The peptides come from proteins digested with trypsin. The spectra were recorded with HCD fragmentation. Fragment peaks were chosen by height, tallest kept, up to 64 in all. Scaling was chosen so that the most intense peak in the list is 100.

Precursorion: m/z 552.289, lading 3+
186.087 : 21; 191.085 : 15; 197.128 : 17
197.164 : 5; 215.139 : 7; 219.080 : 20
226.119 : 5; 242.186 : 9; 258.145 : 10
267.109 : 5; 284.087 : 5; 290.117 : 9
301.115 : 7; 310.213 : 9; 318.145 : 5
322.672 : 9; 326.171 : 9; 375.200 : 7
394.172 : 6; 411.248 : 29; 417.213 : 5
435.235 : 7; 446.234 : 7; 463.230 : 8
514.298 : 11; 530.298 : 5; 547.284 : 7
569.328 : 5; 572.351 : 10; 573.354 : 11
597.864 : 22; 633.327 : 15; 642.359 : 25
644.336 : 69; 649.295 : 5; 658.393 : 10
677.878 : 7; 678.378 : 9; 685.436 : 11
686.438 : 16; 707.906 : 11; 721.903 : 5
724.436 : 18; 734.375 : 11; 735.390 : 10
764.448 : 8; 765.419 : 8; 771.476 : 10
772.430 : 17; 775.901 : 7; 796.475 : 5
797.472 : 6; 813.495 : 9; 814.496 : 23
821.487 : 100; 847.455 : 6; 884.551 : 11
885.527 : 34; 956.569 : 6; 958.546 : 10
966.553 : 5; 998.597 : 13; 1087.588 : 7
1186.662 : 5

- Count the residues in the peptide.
  A total of 15 residues.

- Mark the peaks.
    514.30 y4
  724.44 y6 +PL
  821.49 y7 +P
  411.25 y7²⁺
  958.55 y8 +H
  1087.59 y9 +E
  1186.66 y10 +V
  642.36 y11²⁺ +P
  677.88 y12²⁺ +A
  735.39 y13²⁺ +D
  186.09 b2 +NA
  301.12 b3 +D
  284.09 b3-NH3
  326.17 PVE internal
  463.23 PVEH internal
  678.38 y12²⁺ isotope

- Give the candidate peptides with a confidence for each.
  #1 NADAPVEHPPLPLER [secure]
Another precursor seems to contribute: KIGYPVIIKPTAGGGGK (3+, m/z 552.67): b2 242.19, y5 375.20, y6 446.23, y7 547.28, y8 644.34, b6 658.39, b7 771.48, y9 772.43, y11 998.60